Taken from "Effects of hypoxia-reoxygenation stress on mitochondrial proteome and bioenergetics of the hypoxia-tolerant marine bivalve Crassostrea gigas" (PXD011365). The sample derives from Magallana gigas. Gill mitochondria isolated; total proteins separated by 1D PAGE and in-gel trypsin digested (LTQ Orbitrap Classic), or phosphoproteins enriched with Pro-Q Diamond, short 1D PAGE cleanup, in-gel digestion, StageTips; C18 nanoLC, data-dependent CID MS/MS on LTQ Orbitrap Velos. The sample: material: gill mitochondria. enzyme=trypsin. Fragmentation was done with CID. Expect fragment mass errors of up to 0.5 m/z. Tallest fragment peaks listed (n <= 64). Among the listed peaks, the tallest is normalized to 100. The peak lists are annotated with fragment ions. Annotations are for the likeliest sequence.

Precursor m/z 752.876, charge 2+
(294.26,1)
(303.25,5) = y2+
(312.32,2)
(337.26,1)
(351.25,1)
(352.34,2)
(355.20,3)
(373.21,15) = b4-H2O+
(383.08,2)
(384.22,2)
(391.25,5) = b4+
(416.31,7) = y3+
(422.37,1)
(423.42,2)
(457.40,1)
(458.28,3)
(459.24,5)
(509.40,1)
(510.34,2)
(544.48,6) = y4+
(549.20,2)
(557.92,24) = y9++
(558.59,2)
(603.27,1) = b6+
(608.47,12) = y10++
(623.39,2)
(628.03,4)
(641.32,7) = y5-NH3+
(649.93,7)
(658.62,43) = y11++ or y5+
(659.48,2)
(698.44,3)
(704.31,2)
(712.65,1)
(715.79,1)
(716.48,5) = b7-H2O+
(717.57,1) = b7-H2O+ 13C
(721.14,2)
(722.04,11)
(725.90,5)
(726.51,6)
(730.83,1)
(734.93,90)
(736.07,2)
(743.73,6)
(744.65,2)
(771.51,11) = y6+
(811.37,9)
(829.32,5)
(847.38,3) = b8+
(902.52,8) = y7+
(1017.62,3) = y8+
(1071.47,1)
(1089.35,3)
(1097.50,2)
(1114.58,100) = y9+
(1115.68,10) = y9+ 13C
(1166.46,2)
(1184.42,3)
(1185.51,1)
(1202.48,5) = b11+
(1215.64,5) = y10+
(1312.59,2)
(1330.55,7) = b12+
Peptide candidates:
* STTTPDMINQIQR (0.99)
PTMs: none; Formula: C61H105N19O23S; Calculated mass: 1503.7351 Da; Explained intensity: 58%; Source protein: Carbohydrate kinase domain-containing protein (CGI_10016816, K1RM86); Residues whose order the peaks leave open: S1-T3